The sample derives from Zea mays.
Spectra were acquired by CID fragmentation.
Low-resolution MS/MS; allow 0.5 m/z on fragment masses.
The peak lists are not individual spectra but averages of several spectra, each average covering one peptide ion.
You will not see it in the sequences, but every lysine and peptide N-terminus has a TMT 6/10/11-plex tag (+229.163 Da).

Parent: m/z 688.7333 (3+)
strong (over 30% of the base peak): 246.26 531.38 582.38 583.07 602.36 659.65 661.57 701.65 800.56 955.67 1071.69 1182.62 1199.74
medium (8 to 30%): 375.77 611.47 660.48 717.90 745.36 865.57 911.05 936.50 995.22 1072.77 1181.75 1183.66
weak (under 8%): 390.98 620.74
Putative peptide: YKDQGITVVAGVEAR (99%)
Bonds covered: 9 of 14 | Residues the ladder does not order: Y1-K2, G5-I6, G11-E13, A14-R15
Peak identities: 246.26: y2, 531.38: y5, 602.36: y6, 701.65: y7, 800.56: y8, 1071.69: y11, 1199.74: y12, 375.77: b2(2+), 865.57: b3, 582.38: b6(2+), 1181.75: y12-H2O, 936.50: b14-H2O(2+), 1072.77: y11+i